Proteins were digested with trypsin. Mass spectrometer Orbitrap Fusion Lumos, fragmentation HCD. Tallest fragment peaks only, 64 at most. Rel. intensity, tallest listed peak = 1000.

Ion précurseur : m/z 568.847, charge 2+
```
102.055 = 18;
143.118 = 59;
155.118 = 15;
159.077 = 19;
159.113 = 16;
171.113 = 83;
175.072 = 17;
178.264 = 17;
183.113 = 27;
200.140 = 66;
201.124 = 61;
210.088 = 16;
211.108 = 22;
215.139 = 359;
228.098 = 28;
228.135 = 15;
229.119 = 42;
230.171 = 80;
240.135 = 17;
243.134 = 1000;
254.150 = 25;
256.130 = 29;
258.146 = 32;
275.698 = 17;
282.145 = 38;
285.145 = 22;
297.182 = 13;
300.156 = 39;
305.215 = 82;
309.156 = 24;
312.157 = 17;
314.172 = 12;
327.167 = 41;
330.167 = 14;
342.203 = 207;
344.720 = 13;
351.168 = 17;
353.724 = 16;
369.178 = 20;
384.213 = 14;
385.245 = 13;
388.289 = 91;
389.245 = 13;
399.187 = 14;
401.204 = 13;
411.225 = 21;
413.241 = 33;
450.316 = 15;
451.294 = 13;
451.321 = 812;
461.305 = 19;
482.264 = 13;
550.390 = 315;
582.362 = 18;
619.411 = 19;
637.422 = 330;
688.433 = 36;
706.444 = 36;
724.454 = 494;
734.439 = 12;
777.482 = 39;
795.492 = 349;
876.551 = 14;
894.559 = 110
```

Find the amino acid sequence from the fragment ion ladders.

The precursor ion at m/z 568.847 carries charge 2+, so its neutral mass is 1135.679 Da.

y series from the C-terminal end, starting value H2O + H+ (19.018):
y1 451.321: +432.303 = K(+304.21)
y2 550.390: +99.069 = V
y3 637.422: +87.032 = S
y4 724.454: +87.032 = S
y5 795.492: +71.038 = A
y6 894.559: +99.067 = V
Step from the final y ion to the whole peptide (MH+): 242.13 = a gap (could be E + L/I, in either order)

b ions in order from the N-terminus, measured from a proton (1.007):
b2 243.134: +242.127 = a gap (could be E + L/I, in either order)
b3 342.203: +99.069 = V
b4 413.241: +71.038 = A

Reading, N- to C-terminus: [242.127]VASSVK[TMTpro] (unresolved stretches are given as masses).

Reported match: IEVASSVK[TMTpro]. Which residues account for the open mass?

IE accounts for the 242.127 gap (calc. 242.127).
The whole peptide comes to 1135.677 Da, against 1135.679 measured.

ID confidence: 99%
Fragment matches: b2 at 243.134, y1 at 451.321, y4 at 724.454, a2 at 215.139, y5 at 795.492, y3 at 637.422, y2 at 550.390, b3 at 342.203, y6 at 894.559, int. VA at 171.113, cleaved tag at 305.215, int. EV-CO at 201.124, int. VA-CO at 143.118, int. EV at 229.119, int. EVA at 300.156, y5-H2O at 777.482, int. EVA-H2O at 282.145, y4-H2O at 706.444, b4 at 413.241, int. VAS at 258.146, int. EV-H2O at 211.108, int. AS at 159.077, y3-H2O at 619.411, immonium E at 102.055, int. SS at 175.072, int. VAS-H2O at 240.135, y4-H2O^2 at 353.724, y6-H2O at 876.551, a4 at 385.245, b5-H2O at 482.264, y5-H2O^2 at 389.245